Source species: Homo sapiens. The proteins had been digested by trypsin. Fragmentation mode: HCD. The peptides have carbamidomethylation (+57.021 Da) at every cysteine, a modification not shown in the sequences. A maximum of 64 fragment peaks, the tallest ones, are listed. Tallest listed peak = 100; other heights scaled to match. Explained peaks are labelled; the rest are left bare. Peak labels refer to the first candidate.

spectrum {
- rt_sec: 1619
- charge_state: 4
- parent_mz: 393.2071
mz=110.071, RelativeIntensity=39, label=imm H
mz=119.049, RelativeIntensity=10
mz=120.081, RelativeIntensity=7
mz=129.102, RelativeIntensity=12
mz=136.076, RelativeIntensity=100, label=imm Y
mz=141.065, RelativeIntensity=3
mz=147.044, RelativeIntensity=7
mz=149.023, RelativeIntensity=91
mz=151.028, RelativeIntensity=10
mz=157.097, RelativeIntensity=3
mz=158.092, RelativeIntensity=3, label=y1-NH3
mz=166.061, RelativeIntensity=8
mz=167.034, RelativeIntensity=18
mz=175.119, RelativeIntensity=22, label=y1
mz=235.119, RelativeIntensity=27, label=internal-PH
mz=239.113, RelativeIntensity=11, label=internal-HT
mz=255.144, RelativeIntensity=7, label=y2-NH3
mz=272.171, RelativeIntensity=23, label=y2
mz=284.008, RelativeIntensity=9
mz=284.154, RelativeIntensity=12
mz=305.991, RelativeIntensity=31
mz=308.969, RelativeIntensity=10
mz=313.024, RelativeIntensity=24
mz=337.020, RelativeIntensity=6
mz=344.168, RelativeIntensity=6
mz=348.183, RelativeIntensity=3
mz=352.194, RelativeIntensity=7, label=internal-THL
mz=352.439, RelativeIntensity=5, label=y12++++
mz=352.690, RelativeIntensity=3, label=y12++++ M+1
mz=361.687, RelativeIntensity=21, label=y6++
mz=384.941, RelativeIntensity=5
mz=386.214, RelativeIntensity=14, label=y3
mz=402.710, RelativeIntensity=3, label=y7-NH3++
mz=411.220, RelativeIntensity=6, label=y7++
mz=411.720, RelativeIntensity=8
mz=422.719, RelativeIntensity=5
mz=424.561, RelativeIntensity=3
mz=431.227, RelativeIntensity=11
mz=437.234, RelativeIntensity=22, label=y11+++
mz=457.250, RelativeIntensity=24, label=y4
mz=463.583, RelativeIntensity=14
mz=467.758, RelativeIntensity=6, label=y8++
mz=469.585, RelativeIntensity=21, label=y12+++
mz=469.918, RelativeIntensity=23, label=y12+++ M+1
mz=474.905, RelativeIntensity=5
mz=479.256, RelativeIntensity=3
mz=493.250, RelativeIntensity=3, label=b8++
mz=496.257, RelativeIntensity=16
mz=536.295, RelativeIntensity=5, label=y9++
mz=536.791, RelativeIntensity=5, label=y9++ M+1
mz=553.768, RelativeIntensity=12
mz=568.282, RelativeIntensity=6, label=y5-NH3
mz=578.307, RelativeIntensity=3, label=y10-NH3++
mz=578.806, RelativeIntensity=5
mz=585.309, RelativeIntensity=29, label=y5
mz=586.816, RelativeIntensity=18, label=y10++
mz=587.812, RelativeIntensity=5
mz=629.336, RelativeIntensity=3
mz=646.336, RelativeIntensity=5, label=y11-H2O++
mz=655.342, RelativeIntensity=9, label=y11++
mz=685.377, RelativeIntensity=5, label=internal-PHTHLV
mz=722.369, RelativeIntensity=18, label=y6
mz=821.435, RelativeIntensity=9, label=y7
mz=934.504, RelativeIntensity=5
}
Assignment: YPHTHLVHQANPR (confidence 99%)
Molecular formula: C70H104N24O18; Backbone bonds with an ion: 12 of 12; From protein: Growth/differentiation factor 8 (MSTN, O14793); Position in protein: 321-333; Neutral mass: 1568.799 Da